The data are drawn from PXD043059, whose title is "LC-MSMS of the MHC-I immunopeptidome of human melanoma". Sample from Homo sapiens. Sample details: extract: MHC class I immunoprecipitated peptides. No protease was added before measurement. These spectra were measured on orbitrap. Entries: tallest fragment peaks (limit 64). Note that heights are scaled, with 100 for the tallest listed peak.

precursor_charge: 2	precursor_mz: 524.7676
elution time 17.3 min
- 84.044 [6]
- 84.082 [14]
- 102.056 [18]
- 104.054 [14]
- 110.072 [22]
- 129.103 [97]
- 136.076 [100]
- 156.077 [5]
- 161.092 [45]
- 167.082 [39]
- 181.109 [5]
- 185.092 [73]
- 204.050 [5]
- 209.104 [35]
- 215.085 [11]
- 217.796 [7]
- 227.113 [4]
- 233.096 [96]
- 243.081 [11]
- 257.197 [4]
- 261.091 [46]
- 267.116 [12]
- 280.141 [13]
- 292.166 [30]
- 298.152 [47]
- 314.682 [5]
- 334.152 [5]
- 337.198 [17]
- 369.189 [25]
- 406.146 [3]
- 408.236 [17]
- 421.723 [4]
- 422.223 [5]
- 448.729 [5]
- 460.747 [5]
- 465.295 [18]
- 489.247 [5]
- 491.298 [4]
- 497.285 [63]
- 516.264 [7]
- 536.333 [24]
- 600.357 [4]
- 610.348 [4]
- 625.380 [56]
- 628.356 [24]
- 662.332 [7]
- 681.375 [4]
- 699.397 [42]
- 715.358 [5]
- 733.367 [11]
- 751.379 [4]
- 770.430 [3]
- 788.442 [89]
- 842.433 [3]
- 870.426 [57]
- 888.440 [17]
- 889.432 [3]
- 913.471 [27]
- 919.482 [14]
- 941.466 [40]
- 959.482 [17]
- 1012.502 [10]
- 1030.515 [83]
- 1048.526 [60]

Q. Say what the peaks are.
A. {"161.092": "y2", "298.152": "y3", "369.189": "y4", "497.285": "y5", "625.380": "y6", "788.442": "y7", "919.482": "y8", "261.091": "b2", "751.379": "b6", "888.440": "b7", "959.482": "b8", "280.141": "y3-H2O", "243.081": "b2-H2O", "406.146": "b3-H2O", "662.332": "b5-H2O", "733.367": "b6-H2O", "870.426": "b7-H2O", "941.466": "b8-H2O", "102.056": "a1", "233.096": "a2", "1048.526": "precursor", "181.109": "internal AH-CO", "209.104": "internal AH", "257.197": "internal KK", "292.166": "internal YK", "337.198": "internal KAH", "408.236": "internal KAHA", "465.295": "internal KKAH", "491.298": "internal YKKA", "84.044": "immonium E-H2O", "84.082": "immonium K-NH3", "104.054": "immonium M", "110.072": "immonium H", "136.076": "immonium Y"}

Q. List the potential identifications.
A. EMYKKAHAA
Assignment confidence: high

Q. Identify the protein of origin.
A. Large ribosomal subunit protein uL18 (RPL5, P46777), residues 238 to 246.

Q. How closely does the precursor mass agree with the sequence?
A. Calc. m/z 524.7659, error +3.3 ppm.